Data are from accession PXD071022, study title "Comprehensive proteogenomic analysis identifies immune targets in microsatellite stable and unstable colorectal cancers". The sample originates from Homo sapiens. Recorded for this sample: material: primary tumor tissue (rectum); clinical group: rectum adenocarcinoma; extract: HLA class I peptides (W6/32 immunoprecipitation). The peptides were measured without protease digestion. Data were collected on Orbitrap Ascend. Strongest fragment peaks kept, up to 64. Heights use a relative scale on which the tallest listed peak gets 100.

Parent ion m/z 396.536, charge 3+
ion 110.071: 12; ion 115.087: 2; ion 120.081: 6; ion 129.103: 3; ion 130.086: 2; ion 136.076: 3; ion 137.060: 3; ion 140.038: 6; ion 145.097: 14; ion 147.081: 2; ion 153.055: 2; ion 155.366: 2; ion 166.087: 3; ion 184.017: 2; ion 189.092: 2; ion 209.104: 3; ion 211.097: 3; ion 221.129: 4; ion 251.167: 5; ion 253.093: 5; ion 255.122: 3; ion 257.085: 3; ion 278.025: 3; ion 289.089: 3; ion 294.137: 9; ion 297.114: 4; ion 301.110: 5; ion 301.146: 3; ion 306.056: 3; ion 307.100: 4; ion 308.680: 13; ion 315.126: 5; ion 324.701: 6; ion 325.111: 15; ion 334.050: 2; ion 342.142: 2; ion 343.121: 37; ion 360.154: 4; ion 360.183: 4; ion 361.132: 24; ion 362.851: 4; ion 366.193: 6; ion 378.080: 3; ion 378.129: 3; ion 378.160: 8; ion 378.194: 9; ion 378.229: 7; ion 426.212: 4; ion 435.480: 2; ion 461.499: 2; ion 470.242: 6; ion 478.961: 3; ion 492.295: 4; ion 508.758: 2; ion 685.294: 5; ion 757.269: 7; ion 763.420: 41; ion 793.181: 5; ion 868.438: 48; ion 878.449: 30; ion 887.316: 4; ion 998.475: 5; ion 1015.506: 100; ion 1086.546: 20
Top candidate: TAHDDRGIRF
Match probability: 0.99
Chemical formula: C50H78N18O16; Explained intensity: 45%; Backbone bonds with an ion: 7 of 9; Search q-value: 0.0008; Protein: Striatin-4 (STRN4, Q9NRL3); Order taken from the database: G7-R9
Explained peaks:
166.087: y1
492.295: y4
324.701: y5++
763.420: y6
878.449: y7
1015.506: y8
1086.546: y9
362.851: y9+++
998.475: y8-NH3
145.097: a2
209.104: int(AH)
253.093: int(HD)
110.071: Imm-H
120.081: Imm-F